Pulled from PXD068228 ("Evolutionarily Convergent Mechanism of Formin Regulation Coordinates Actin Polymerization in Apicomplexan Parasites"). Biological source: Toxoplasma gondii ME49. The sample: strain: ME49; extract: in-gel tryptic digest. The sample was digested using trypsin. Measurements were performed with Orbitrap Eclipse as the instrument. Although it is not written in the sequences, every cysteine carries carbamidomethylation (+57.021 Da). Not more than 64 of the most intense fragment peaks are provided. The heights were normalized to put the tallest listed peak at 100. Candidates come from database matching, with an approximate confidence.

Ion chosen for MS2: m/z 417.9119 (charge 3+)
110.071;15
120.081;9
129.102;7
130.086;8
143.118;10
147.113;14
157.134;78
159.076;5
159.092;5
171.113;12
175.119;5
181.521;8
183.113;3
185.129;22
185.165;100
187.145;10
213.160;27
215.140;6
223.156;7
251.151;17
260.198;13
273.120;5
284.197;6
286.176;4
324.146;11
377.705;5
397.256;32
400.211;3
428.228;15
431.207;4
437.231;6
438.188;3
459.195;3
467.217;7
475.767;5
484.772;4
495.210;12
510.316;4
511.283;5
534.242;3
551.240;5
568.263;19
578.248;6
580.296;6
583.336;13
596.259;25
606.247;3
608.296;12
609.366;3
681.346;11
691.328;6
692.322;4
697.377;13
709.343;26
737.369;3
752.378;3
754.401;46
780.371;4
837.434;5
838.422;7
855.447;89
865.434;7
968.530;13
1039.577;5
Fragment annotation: y1 = 147.11, y2 = 260.20, y3 = 397.26, y4 = 583.34, y5 = 697.38, y6 = 754.40, y6^2 = 377.71, y7 = 855.45, y7^2 = 428.23, y8 = 968.53, y8^2 = 484.77, y9 = 1039.58, b2 = 213.16, b3 = 284.20, y1-18 = 129.10, y1-17 = 130.09, y6-17 = 737.37, y7-18 = 837.43, y7-17 = 838.42, y8-18^2 = 475.77, y9-18^2 = 511.28, a2 = 185.17, internal-VA-28 = 143.12, internal-AL-28 = 157.13, internal-TG = 159.08, internal-VA = 171.11, internal-AL = 185.13, internal-LT-28 = 187.15, internal-LT = 215.14, internal-HL-28 = 223.16, internal-HL = 251.15, internal-TGN = 273.12, internal-ALT = 286.18, internal-WH = 324.15, internal-WHL = 437.23, internal-NWH = 438.19, internal-GNWH = 495.21, Imm-H = 110.07, Imm-W = 159.09
Best hit: LVALTGNWHLK [very strong]
Modified residues: none | Calculated mass: 1250.7135 Da | Explained intensity: 78% | Cleavages seen: 9 of 10 | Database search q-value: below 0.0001 | Source protein: Trichohyalin (TGME49_225200, S8EXC3) | Residues: 124-134 | Observed mass: 1250.714 Da | Order not shown by the fragments: L1-V2